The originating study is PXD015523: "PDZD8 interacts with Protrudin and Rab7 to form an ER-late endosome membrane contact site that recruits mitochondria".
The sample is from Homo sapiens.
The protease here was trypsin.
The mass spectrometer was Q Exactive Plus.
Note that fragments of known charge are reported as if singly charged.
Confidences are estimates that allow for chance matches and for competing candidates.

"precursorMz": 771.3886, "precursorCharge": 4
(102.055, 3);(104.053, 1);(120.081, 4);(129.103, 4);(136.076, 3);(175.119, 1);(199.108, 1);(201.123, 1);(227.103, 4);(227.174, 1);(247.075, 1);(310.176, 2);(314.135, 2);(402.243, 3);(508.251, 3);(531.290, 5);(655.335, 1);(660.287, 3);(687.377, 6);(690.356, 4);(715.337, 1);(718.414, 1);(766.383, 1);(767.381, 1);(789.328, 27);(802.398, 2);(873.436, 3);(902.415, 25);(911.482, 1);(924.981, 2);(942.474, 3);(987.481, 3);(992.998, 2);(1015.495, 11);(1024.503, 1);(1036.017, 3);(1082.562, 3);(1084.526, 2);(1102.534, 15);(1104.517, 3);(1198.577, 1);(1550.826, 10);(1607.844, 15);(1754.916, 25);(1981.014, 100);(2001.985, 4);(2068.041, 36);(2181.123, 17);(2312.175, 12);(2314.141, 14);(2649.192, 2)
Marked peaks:
| m/z | ion |
|---|---|
| 175.119 | y1 |
| 402.243 | y4 |
| 531.290 | y5 |
| 687.377 | y7 |
| 802.398 | y8 |
| 873.436 | y9 |
| 1550.826 | y15 |
| 1607.844 | y16 |
| 1754.916 | y17 |
| 942.474 | y18 2+ |
| 1981.014 | y19 |
| 2068.041 | y20 |
| 2181.123 | y21 |
| 660.287 | b6 |
| 789.328 | b7 |
| 902.415 | b8 |
| 1015.495 | b9 |
| 508.251 | b9 2+ |
| 1102.534 | b10 |
| 1198.577 | b22 2+ |
| 1082.562 | y21-NH3 2+ |
| 1084.526 | b10-H2O |
| 199.108 | PE-CO internal |
| 201.123 | LS internal |
| 227.103 | PE internal |
| 227.174 | LL internal |
| 314.135 | SPE internal |
| 102.055 | immonium E |
| 104.053 | immonium M |
| 120.081 | immonium F |
Proposed peptides:
* RGSMNNELLSPEFGPVRDPLADGVEGLGR | very high, 99%
Mods: none
Elemental formula: C131H212N40O44S
Error: -1.6 ppm
Share of listed intensity explained: 83%
Backbone bonds with an ion: 15 of 28
Source protein: Membrane-associated phosphatidylinositol transfer protein 1 (PITPNM1, O00562)
Location: 591-619
Observed mass: 3081.525 Da
Order taken from the database: R1-N6, P15-L20, G23-V24, G26-G28